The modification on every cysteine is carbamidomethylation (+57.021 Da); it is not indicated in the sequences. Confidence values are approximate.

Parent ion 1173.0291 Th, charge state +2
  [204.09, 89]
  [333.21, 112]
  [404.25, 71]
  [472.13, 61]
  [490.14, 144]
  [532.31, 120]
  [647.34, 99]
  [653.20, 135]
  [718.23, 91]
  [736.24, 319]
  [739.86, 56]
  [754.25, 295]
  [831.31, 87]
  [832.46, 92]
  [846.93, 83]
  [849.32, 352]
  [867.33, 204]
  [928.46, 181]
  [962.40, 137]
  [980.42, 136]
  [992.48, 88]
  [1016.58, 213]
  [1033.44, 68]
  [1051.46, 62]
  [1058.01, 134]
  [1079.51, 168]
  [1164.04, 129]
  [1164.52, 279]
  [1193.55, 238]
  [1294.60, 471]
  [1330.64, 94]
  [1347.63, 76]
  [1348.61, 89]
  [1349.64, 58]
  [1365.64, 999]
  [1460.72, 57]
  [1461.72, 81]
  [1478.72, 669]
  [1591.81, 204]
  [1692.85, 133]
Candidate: DDSGDYTIIATNSCGKDQASVK (prob. 99%)
Theoretical neutral mass: 2344.0489 Da
Precursor error: -2.2 ppm
Matched intensity: 90%
Measured neutral mass: 2344.044 Da
Interpreted peaks:
1365.64 y13
1478.72 y14
1294.60 y12
849.32 b8-H2O
736.24 b7-H2O
754.25 b7
1164.52 parent-NH3²⁺
1193.55 y11
1591.81 y15
867.33 b8
928.46 y17²⁺
1079.51 y10
490.14 b5
962.40 b9-H2O
980.42 b9
653.20 b6
1058.01 y20²⁺
1692.85 y16
1164.04 parent-H2O²⁺
532.31 y5
333.21 y3
647.34 y6
1348.61 y13-NH3
992.48 y9
846.93 y16²⁺
1461.72 y14-H2O 13C
1347.63 y13-H2O
404.25 y4
1033.44 b10-H2O
1051.46 b10
472.13 b5-H2O
1460.72 y14-H2O
739.86 y14²⁺

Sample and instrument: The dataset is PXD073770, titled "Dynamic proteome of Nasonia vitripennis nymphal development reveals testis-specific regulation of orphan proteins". Biological source: Nasonia vitripennis. The digesting enzyme was trypsin. The mass spectrometer was Q Exactive HF.